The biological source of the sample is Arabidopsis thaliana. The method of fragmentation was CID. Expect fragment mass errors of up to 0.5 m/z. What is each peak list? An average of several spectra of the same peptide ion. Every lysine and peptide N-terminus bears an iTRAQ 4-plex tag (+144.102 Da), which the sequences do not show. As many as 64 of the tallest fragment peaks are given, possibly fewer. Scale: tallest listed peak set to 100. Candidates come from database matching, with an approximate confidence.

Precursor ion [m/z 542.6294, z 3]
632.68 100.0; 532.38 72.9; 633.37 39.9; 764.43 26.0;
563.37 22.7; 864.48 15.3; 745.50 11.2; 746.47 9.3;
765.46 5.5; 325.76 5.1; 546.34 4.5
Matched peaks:
ion	m/z
y4	563.37
y5^2 +S	325.76
b5	764.43
b8^2 +VLS	532.38
b10^2 +NS	632.68
y4-NH3	546.34
y6-H2O	745.50
b5 13C	765.46
Top candidate: AYQEQVLSNSAK
Reliability: probable
Calculated monoisotopic mass: 1624.8664 Da; Bond coverage: 4 of 11; Protein: Serine hydroxymethyltransferase 1, mitochondrial (SHM1, Q9SZJ5); Organism: Arabidopsis thaliana; Residues the ladder does not order: A1-Q5, V6-L7, N9-S10, A11-K12